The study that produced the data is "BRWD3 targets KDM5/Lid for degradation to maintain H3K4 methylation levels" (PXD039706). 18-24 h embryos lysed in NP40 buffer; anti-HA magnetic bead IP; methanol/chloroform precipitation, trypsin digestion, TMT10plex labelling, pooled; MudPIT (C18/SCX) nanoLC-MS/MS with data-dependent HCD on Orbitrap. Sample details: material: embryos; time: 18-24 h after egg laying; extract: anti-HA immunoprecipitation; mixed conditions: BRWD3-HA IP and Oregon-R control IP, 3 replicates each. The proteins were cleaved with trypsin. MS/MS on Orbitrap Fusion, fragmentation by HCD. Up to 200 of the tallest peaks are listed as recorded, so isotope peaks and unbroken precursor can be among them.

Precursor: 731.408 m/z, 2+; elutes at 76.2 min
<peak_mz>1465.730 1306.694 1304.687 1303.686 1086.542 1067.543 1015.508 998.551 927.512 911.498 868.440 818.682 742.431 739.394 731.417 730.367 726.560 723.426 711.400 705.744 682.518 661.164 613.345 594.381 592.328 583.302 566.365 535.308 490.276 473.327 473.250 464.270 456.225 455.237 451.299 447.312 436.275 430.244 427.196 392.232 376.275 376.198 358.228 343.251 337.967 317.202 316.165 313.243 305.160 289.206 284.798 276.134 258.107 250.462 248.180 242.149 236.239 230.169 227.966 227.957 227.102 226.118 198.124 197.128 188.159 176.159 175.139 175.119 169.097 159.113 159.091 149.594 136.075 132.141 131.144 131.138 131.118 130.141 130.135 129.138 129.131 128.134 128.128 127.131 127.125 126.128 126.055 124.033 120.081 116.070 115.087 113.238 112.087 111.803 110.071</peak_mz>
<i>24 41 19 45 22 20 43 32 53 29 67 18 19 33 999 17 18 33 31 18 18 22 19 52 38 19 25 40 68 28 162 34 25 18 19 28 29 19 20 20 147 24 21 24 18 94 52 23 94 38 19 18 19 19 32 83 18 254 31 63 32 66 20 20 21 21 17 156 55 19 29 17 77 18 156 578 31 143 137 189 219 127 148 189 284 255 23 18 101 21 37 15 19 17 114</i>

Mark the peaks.
376.28 = y(1), 447.31 = y(2), 594.38 = y(3), 723.43 = y(4), 927.51 = y(6), 998.55 = y(7), 317.20 = b(1), 464.27 = b(2), 535.31 = b(3), 592.33 = b(4), 739.39 = b(5), 868.44 = b(6), 1015.51 = b(7), 1086.54 = b(8), 289.21 = a(1), 436.28 = a(2), 711.40 = a(5), 276.13 = FAG internal, 120.08 = imm(F), 230.17 = cleaved tag, 126.13 = tag reporter, 127.13 = tag reporter, 127.13 = tag reporter, 128.13 = tag reporter, 128.13 = tag reporter, 129.13 = tag reporter, 129.14 = tag reporter, 130.14 = tag reporter, 130.14 = tag reporter, 131.14 = tag reporter, 131.14 = tag reporter, 132.14 = tag reporter+i

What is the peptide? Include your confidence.
(tmt)-SFAGFEFAK(tmt)
P(correct): 0.99

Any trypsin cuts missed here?
None were missed.

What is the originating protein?
Protein DEK (Dek, Q8T0D3), residues 268 to 276.

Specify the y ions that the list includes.
y1, y2, y3, y4, y6 and y7.